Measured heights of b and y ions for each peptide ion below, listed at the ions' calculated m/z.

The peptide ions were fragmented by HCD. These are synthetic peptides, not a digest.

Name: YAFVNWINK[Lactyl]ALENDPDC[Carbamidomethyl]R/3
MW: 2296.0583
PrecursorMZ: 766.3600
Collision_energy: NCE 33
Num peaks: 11
175.119 25 y1
235.108 100 b2
382.176 68 b3
481.245 15 b4
595.287 14 b5
604.809 20 b9 2+
781.367 35 b6
894.451 20 b7
1008.494 21 b8
1208.610 16 b9
1279.647 9 b10

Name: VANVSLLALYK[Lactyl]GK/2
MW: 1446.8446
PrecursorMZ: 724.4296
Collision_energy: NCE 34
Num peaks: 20
147.113 5 y1
171.113 32 b2
204.134 18 y2
285.156 92 b3
384.224 11 b4
404.250 63 y3
471.256 5 b5
567.314 65 y4
584.340 4 b6
651.377 1 b12 2+
680.398 42 y5
697.424 4 b7
751.435 72 y6
768.461 3 b8
864.519 66 y7
977.603 34 y8
1064.635 100 y9
1163.703 15 y10
1277.746 9 y11
1348.783 4 y12

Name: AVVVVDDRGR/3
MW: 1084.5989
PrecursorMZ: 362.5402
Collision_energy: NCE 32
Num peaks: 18
171.113 16 b2
175.119 10 y1
194.624 6 y3 2+
232.140 2 y2
252.138 19 y4 2+
270.181 2 b3
309.651 3 y5 2+
359.186 14 y6 2+
369.250 1 b4
388.242 2 y3
408.720 27 y7 2+
458.254 100 y8 2+
503.268 1 y4
507.788 2 y9 2+
583.345 1 b6
618.295 1 y5
717.364 2 y6
816.432 1 y7

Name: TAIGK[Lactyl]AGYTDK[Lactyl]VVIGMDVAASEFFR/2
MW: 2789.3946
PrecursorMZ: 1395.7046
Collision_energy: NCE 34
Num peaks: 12
173.092 12 b2
175.119 35 y1
322.187 13 y2
685.330 16 y5
926.473 65 y8
1041.500 28 y9
1172.541 23 y10
1229.562 100 y11
1342.646 77 y12
1441.714 47 y13
1540.783 28 y14
1740.899 26 y15

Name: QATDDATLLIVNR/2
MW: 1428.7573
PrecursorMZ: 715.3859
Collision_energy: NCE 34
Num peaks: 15
175.119 100 y1
200.103 25 b2
289.162 20 y2
301.151 6 b3
388.230 52 y3
501.314 52 y4
614.398 68 y5
651.357 7 y12 2+
727.482 44 y6
828.530 75 y7
899.567 52 y8
1014.594 40 y9
1129.621 37 y10
1230.669 83 y11
1301.706 17 y12

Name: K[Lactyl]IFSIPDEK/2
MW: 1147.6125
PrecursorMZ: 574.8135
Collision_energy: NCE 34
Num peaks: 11
147.113 8 y1
276.155 25 y2
314.207 20 b2
391.182 5 y3
461.276 7 b3
488.235 100 y4
548.308 2 b4
601.319 8 y5
688.351 13 y6
835.420 53 y7
948.504 8 y8

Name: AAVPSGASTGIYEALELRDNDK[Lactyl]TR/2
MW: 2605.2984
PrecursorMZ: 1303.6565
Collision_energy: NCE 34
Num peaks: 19
143.081 6 b2
175.119 36 y1
242.150 8 b3
276.167 6 y2
476.283 100 y3
554.293 5 b7
591.310 4 y4
705.353 59 y5
820.380 15 y6
932.974 5 y15 2+
983.497 5 y16 2+
1062.532 6 y18 2+
1089.565 16 y8
1183.085 37 y21 2+
1204.584 5 b13
1218.607 5 y9
1232.619 7 y22 2+
1402.729 8 y11
1901.960 16 b19

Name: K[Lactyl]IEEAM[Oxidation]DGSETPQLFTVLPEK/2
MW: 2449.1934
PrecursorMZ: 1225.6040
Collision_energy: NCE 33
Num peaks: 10
147.113 30 y1
276.155 11 y2
314.207 41 b2
373.208 100 y3
443.250 26 b3
486.292 41 y4
585.361 14 y5
643.330 15 b5
833.477 13 y7
1171.672 48 y10

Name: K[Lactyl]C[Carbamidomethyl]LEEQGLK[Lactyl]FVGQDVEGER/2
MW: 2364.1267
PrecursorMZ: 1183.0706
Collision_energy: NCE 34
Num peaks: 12
175.119 87 y1
361.183 68 y3
490.226 25 y4
589.294 88 y5
704.321 18 y6
889.401 100 y8
988.469 57 y9
1135.538 82 y10
1335.654 44 y11
1448.738 19 y12
1505.759 51 y13
1633.818 17 y14

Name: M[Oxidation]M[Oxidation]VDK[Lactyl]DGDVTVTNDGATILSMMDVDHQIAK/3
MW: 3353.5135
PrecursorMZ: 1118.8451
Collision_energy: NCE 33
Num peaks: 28
147.113 26 y1
218.150 28 y2
295.078 68 b2
331.234 13 y3
394.146 23 b3
441.173 12 b7 2+
459.293 11 y4
509.173 28 b4
596.352 50 y5
598.744 10 b10 2+
637.797 13 y11 2+
698.802 10 b12 2+
709.290 19 b5
711.378 27 y6
810.447 27 y7
824.316 17 b6
925.474 32 y8
996.365 31 b8
1056.514 42 y9
1095.433 33 b9
1187.555 36 y10
1196.481 12 b10
1274.587 100 y11
1295.549 21 b11
1387.671 93 y12
1500.755 19 y13
1601.803 37 y14
1729.861 16 y16